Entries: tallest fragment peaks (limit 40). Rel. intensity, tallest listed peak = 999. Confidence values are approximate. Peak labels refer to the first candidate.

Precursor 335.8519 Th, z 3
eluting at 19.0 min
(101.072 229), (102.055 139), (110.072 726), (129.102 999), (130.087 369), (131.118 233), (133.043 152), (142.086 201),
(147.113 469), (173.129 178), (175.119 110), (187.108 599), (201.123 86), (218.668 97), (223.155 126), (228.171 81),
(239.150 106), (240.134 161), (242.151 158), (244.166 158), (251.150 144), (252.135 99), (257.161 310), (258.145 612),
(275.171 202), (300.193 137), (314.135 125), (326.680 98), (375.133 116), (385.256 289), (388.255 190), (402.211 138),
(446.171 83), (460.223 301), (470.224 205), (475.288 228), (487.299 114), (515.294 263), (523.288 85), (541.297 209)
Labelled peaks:
y1 +K: 147.113
y2 +Q: 275.171
y3 +L: 388.255
y4 +S: 475.288
b2 +LK(cm): 300.193
b3 +C(cam): 460.223
y1-H2O: 129.102
y1-NH3: 130.087
y2-H2O: 257.161
y2-NH3: 258.145
b2-NH3++: 142.086
imm Q: 101.072
imm C(cam): 133.043
Matches:
* LK(cm)C(cam)ASLQK (confidence 0.70)
Observed mass: 1004.534 Da

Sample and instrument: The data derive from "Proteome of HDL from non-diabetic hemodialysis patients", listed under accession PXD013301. Taxon: Homo sapiens. The study characterises the protein composition of HDL particles isolated from plasma of non-diabetic hemodialysis patients and compares it with HDL from healthy potential kidney donors. Label-free quantification identifies HDL proteins that are more or less abundant in hemodialysis patients. Sample conditions: material: HDL from plasma; clinical group: hemodialysis, non-diabetic. Proteolysis was carried out with trypsin. The mass spectrometer used for acquisition was Q Exactive.